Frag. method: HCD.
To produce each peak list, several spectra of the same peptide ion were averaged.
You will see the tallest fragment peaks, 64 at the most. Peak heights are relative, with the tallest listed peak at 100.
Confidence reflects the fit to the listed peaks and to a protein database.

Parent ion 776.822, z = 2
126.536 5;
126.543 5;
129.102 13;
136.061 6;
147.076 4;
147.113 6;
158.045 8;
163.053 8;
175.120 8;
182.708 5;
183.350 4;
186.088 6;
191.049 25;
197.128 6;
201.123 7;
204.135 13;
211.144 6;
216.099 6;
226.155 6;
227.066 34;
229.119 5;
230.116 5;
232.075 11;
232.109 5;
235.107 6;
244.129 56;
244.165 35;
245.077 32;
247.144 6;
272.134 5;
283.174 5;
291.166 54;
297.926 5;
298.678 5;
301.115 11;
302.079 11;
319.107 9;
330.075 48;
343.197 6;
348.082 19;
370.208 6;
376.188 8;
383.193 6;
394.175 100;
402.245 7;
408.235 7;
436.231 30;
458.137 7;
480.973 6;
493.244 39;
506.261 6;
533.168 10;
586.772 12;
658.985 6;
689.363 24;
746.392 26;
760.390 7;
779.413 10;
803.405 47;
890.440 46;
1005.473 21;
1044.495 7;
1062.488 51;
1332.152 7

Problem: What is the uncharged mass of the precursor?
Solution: The m/z less the proton mass (1.00728), all multiplied by 2, is 1551.629 Da.

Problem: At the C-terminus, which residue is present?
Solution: Lysine, written K.

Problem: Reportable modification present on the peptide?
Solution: Yes. On the peptide: carbamidomethylation on C3.

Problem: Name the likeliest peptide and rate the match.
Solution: DSC[Carbamidomethyl]QGDSGGPVVCSGK
ID confidence: 99%
Other possibilities: nothing close

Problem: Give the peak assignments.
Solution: y1 = 147.113; y2 = 204.135; y3 = 291.166; y4 = 394.175; y5 = 493.244; y7 = 689.363; y8 = 746.392; y9 = 803.405; y10 = 890.440; y11 = 1005.473; y12 = 1062.488; y1-H2O = 129.102; y13-H2O²⁺ = 586.772; internal CS-CO = 163.053; internal QG = 186.088; internal CS = 191.049; internal PV = 197.128; internal QGD = 301.115

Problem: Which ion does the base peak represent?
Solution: The identity of the m/z 394.175 peak is y4: the last 4 residues (CSGK), charge 1+.

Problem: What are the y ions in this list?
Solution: y1, y2, y3, y4, y5, y7, y8, y9, y10, y11 and y12.